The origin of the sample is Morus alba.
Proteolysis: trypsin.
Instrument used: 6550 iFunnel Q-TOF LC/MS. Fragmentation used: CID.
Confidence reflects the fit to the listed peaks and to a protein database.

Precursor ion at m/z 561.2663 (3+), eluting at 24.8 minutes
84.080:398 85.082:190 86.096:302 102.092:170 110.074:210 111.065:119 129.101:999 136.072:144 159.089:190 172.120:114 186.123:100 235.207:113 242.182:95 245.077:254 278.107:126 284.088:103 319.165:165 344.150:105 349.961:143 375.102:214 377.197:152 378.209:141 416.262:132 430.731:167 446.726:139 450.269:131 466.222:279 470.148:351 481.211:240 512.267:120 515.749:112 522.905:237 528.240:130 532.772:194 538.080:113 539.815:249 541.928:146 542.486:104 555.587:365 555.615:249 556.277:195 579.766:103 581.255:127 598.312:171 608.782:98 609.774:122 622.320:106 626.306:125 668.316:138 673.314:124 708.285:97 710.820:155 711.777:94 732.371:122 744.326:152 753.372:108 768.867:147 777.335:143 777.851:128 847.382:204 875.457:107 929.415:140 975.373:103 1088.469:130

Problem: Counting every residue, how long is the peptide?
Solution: 15 residues in total.

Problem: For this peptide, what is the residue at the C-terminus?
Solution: It is aspartate (D).

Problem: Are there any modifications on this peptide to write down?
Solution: No, there is none to report.

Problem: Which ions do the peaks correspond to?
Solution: 319.165 -> y3 +GKD; 466.222 -> y4 +F; 581.255 -> y5 +D; 929.415 -> y8 +YNA; 777.335 -> y14++; 242.182 -> b2 +KL; 377.197 -> b7++; 515.749 -> b9++ +YN; 608.782 -> b11++ +AD; 710.820 -> b13++ +FG; 598.312 -> b6-H2O; 673.314 -> b12-H2O++; 555.587 -> precursor-NH3+++; 84.080 -> imm K-NH3; 86.096 -> imm L/I; 110.074 -> imm H

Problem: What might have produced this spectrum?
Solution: {"KLESSAHYNADFGKD": 0.99}